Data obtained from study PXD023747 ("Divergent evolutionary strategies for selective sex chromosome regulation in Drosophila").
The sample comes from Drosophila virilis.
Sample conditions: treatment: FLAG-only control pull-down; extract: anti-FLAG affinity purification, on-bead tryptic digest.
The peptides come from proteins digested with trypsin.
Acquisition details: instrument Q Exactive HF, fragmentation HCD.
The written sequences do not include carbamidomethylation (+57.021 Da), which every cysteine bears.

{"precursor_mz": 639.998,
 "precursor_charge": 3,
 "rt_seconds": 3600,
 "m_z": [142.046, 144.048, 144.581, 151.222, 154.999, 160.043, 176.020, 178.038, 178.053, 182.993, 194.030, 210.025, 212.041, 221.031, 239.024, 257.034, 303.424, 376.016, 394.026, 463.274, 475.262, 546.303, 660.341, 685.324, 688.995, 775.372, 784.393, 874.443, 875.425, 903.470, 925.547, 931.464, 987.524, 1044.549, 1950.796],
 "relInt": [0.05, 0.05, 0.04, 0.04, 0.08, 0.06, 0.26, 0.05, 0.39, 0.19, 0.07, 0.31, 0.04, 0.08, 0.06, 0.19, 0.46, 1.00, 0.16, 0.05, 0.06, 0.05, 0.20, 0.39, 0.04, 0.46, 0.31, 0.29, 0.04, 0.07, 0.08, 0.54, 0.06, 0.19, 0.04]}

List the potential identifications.
NREGLDVFIVDNANVSR
Confidence: very strong, 99%

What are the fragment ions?
475.26 -> y4 | 546.30 -> y5 | 660.34 -> y6 | 775.37 -> y7 | 874.44 -> y8 | 987.52 -> y9 | 685.32 -> b6 | 784.39 -> b7 | 931.46 -> b8 | 1044.55 -> b9 | 903.47 -> a8

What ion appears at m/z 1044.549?
m/z 1044.549 is labelled b9, which refers to the first 9 residues (NREGLDVFI), charge 1+.

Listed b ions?
b6, b7, b8 and b9.